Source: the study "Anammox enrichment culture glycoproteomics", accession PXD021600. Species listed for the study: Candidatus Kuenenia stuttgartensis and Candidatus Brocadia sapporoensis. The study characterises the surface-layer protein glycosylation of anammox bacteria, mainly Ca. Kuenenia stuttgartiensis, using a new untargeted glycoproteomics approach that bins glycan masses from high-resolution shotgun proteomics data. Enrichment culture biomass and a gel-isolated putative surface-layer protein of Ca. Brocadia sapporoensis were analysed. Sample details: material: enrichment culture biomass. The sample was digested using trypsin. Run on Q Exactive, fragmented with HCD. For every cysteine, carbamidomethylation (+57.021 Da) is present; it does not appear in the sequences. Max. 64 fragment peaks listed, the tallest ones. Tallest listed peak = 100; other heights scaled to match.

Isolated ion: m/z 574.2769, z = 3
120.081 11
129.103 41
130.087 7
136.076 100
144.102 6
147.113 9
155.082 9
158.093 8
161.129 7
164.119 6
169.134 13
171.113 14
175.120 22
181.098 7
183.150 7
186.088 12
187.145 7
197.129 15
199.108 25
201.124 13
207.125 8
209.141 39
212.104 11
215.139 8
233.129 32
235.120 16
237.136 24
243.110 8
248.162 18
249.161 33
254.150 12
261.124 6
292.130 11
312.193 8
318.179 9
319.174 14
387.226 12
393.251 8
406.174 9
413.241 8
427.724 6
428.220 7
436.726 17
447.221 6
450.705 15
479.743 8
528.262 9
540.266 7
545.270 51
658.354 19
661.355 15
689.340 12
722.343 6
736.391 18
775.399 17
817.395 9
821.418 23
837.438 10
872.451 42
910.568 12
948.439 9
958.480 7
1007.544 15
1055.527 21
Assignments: immonium Y (136.076); y5 (545.270); a2 (233.129); y7 (821.418); y1 (175.120); y9 (1055.527); y6 (658.354); b7(2+) (450.705); y3 (319.174); internal-YQN (406.174); y1-NH3 (158.093); y8(2+) (479.743); y8 (958.480); y12-NH3(2+) (722.343); b2 (261.124)
Top candidate: PYQNYPHYIPEGSR
Posterior probability: 0.99
Could also be: none close
Elemental formula: C79H109N21O23
Precursor error: +4.8 ppm
Bonds covered: 8 of 13
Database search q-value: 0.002
Organism: Kuenenia stuttgartiensis
Observed mass: 1719.809 Da